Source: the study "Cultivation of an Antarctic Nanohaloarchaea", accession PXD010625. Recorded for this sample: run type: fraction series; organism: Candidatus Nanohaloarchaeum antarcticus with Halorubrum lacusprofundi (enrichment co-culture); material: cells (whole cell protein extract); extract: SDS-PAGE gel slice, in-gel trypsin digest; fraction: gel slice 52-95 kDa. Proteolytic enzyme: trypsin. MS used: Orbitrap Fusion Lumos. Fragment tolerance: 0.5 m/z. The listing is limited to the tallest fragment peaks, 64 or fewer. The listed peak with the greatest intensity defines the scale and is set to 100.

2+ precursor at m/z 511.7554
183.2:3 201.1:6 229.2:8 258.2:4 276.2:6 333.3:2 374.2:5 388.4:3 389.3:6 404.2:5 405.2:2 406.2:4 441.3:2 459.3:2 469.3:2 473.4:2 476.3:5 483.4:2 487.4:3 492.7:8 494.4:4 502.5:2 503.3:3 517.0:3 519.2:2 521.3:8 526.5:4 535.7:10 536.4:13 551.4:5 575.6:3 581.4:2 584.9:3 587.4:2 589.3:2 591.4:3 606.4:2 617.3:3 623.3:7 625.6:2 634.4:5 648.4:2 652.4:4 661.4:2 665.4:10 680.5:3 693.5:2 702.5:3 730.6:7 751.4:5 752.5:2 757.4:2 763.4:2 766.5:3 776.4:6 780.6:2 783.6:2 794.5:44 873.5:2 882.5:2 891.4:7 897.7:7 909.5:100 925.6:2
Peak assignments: 276.2 (y2) | 389.3 (y3) | 536.4 (y4) | 665.4 (y5) | 794.5 (y6) | 909.5 (y7) | 229.2 (b2) | 634.4 (b5) | 258.2 (y2-H2O) | 648.4 (y5-NH3) | 776.4 (y6-H2O) | 891.4 (y7-H2O) | 201.1 (a2)
Top candidate: IDEEFIEK (99%)
Mods: none | Error: -0.5 ppm | Explained intensity: 56% | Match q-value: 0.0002 | Neutral mass: 1021.496 Da